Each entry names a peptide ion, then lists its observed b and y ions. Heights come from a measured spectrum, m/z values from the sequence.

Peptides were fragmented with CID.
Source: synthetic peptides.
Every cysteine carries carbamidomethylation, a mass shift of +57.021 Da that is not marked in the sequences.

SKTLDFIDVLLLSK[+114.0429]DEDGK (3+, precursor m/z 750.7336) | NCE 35
216.134	4	b2
317.182	3	b3
319.161	7	y3
403.226	3	b7^2+
430.266	7	b4
446.704	8	y7^2+
448.204	11	y4
460.740	2	b8^2+
503.246	19	y8^2+
510.274	5	b9^2+
545.293	17	b5
559.788	13	y9^2+
563.231	29	y5
566.816	12	b10^2+
616.330	6	y10^2+
623.358	14	b11^2+
665.864	9	y11^2+
679.900	4	b12^2+
692.361	5	b6
723.416	5	b13^2+
779.920	4	y13^2+
805.369	44	y6
844.485	11	b14^2+
853.454	24	y14^2+
892.401	100	y7
901.999	17	b15^2+
910.967	11	y15^2+
920.472	12	b8
966.520	8	b16^2+
967.509	17	y16^2+
1005.485	53	y8
1018.033	94	y17^2+
1019.541	59	b9
1024.033	37	b17^2+
1052.544	3	b18^2+
1118.569	22	y9
1132.625	27	b10
1231.653	7	y10
1245.709	22	b11
1330.721	2	y11
1358.793	7	b12
1445.748	4	y12

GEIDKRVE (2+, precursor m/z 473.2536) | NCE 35
148.060	2	y1
187.071	17	b2
247.129	3	y2
266.166	9	y4^2+
272.142	2	b5^2+
300.155	4	b3
323.680	7	y5^2+
350.193	8	b6^2+
380.222	100	y6^2+
399.727	14	b7^2+
403.230	17	y3
415.182	12	b4
444.743	5	y7^2+
531.325	55	y4
646.352	53	y5
699.378	5	b6
759.436	19	y6
798.447	1	b7

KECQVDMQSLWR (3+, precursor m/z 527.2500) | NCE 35
175.119	5	y1
237.645	2	y3^2+
273.621	2	b4^2+
281.161	6	y4^2+
323.155	11	b5^2+
345.190	16	y5^2+
361.198	43	y2
380.668	25	b6^2+
410.710	21	y6^2+
418.175	5	b3
446.189	39	b7^2+
468.224	8	y7^2+
474.282	45	y3
510.218	96	b8^2+
517.758	18	y8^2+
546.234	20	b4
553.734	30	b9^2+
561.314	100	y4
581.787	1	y9^2+
610.276	27	b10^2+
645.302	18	b5
661.803	2	y10^2+
689.373	44	y5
703.316	20	b11^2+
726.324	2	y11^2+
760.329	41	b6
820.413	8	y6
891.370	20	b7
935.440	11	y7
1019.428	2	b8

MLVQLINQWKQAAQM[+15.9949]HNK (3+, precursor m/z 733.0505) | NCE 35
245.132	17	b2
261.156	6	y2
344.200	10	b3
372.677	2	y6^2+
398.215	3	y3
408.195	2	y7^2+
472.259	9	b4
536.272	8	y9^2+
545.250	7	y4
585.343	10	b5
627.855	7	b10^2+
629.311	15	y10^2+
673.309	12	y5
691.884	10	b11^2+
693.341	8	y11^2+
698.427	20	b6
727.403	5	b12^2+
744.346	11	y6
750.362	22	y12^2+
762.921	3	b13^2+
806.904	70	y13^2+
812.470	8	b7
815.383	9	y7
826.951	2	b14^2+
863.446	61	y14^2+
900.468	7	b15^2+
927.476	95	y15^2+
940.528	4	b8
943.441	9	y8
968.998	18	b16^2+
977.010	100	y16^2+
1026.019	12	b17^2+
1033.552	14	y17^2+
1071.536	2	y9
1126.608	5	b9
1254.703	2	b10

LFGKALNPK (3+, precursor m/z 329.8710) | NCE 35
244.166	2	y2
261.160	12	b2
271.668	1	y5^2+
315.702	1	b6^2+
358.208	2	y3
364.227	100	y7^2+
437.761	77	y8^2+
446.276	1	b4
471.293	1	y4
542.330	5	y5

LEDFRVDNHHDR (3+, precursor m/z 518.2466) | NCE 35
175.119	11	y1
214.106	3	y3^2+
243.134	11	b2
282.635	7	y4^2+
290.146	6	y2
331.169	14	b5^2+
339.657	41	y5^2+
358.161	6	b3
397.170	2	y6^2+
427.205	22	y3
438.217	15	b7^2+
446.705	2	y7^2+
495.238	2	b8^2+
563.767	6	b9^2+
564.264	6	y4
598.289	37	y9^2+
632.297	4	b10^2+
655.803	100	y10^2+
661.330	2	b5
678.307	4	y5
689.810	25	b11^2+
720.324	43	y11^2+
760.399	1	b6
793.334	1	y6
875.426	26	b7
989.469	5	b8
1126.528	2	b9

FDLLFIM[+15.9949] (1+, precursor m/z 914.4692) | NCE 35
279.137	5	y2
376.187	7	b3
426.206	27	y3
489.271	18	b4
539.290	10	y4
636.339	74	b5
652.374	8	y5
749.423	100	b6